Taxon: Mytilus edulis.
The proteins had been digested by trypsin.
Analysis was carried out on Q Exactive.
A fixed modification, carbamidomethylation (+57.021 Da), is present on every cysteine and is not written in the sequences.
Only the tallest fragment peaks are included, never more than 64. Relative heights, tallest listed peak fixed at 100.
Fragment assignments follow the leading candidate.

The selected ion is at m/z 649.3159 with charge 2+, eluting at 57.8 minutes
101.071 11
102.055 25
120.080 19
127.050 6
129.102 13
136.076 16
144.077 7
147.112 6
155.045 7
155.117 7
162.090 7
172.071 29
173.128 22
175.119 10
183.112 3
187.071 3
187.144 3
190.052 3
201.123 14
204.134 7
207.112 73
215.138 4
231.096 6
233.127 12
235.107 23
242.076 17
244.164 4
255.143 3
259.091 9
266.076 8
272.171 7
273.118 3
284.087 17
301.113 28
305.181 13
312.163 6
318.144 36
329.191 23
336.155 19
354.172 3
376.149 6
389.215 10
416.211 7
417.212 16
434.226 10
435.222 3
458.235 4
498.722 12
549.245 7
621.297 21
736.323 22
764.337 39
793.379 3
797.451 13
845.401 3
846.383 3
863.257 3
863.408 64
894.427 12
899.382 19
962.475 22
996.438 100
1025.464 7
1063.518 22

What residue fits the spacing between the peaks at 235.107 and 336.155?
The residue mass of threonine (T) is 101.048, which matches the gap of 101.048.

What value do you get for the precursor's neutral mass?
It comes to 1296.617 Da, via (m/z − 1.00728) × 2.

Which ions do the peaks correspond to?
147.112 is y1 +K; 204.134 is y2 +G; 305.181 is y3 +T; 434.226 is y4 +E; 549.245 is y5 +D; 764.337 is y7 +NT; 863.408 is y8 +V; 962.475 is y9 +V; 1063.518 is y10 +T; 235.107 is b2 +SF; 336.155 is b3 +T; 435.222 is b4 +V; 129.102 is y1-H2O; 416.211 is y4-H2O; 845.401 is y8-H2O; 318.144 is b3-H2O; 417.212 is b4-H2O; 207.112 is a2; 173.128 is int. TV-CO; 183.112 is int. TV-H2O; 201.123 is int. TV; 231.096 is int. ET; 102.055 is immonium E; 120.080 is immonium F

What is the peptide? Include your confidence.
SFTVVNTDETGK (almost certain)
Apparently also in the isolation window: NGEPYDYEGPR (2+, m/z 648.78): 172.071 is b2; 175.119 is y1; 272.171 is y2; 301.113 is b3; 329.191 is y3; 458.235 is y4; 621.297 is y5; 736.323 is y6; 899.382 is y7; 996.438 is y8